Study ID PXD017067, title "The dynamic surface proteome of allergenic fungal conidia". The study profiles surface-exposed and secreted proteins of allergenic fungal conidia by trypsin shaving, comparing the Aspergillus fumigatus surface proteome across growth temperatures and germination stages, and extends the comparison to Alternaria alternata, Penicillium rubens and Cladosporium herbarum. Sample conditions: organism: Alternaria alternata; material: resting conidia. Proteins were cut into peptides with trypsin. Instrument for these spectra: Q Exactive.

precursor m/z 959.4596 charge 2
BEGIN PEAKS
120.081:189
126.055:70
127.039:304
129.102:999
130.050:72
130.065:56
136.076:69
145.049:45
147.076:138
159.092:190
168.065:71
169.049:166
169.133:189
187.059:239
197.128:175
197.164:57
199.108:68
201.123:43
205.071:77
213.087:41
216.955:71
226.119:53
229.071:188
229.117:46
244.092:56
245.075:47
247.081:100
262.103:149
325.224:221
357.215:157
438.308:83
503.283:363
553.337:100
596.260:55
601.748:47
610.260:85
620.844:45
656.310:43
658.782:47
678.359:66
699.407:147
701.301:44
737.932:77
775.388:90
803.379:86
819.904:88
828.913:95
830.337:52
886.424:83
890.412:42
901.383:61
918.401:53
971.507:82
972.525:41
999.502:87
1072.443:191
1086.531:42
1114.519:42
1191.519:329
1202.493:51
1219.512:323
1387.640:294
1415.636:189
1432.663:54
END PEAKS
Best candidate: WDDQREAGNFPVKLDQ, 99%
Chemical formula: C84H124N24O28
Error: +1.5 ppm
Backbone bonds with an ion: 9 of 15
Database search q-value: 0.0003
Order not shown by the fragments: W1-R5, G8-N9, K13-L14
What each peak is: 120.081 [F immonium], 130.050 [y1-NH3+], 147.076 [y1+], 159.092 [W immonium], 244.092 [y2-H2O+], 245.075 [y2-NH3+], 262.103 [y2+], 325.224 [internal-PVK], 357.215 [internal-KLD], 438.308 [internal-PVKL], 503.283 [y4+], 553.337 [internal-PVKLD], 601.748 [b10-NH3++], 610.260 [b10++], 658.782 [b11++], 678.359 [y12-H2O++], 699.407 [y6+], 701.301 [b5+], 819.904 [b14-H2O++], 828.913 [b14++], 830.337 [b6+], 886.424 [b15++], 901.383 [b7+], 1072.443 [b9+], 1191.519 [a10+], 1202.493 [b10-NH3+], 1219.512 [b10+], 1387.640 [a12+], 1415.636 [b12+]